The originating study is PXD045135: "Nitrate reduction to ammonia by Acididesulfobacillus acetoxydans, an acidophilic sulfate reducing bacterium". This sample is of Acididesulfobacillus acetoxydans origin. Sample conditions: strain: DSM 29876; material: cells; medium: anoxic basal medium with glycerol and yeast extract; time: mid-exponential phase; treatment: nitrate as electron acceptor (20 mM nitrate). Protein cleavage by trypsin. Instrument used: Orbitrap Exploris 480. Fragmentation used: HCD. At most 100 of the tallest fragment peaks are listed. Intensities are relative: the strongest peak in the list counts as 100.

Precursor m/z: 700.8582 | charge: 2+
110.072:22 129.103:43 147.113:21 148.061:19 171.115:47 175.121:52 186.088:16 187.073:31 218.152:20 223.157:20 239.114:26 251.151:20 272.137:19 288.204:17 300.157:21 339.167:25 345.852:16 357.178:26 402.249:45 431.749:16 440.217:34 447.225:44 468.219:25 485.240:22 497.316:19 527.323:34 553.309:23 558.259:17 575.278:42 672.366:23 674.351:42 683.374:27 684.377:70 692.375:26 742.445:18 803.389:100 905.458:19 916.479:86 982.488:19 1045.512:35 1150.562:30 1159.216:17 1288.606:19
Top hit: LGANEIEVQGGDAK (secure)
Precursor error: +5.4 ppm
Explained intensity: 45%
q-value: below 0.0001
Protein match: N-acetylglucosamine-6-phosphate deacetylase (DEACI_1404, A0A8S0WX56)
Protein positions: 286-299
Observed mass: 1399.702 Da
Residues the ladder does not order: L1-G2, A3-N4, G10-D12
Fragment annotation: y1-H2O 129.10; y1 147.11; b2 171.12; y2 218.15; b4-NH3 339.17; internal NEI 357.18; y5 447.23; b5-NH3 468.22; b5 485.24; y6-NH3 558.26; y6 575.28; y7 674.35; y8 803.39; y9 916.48; y10 1045.51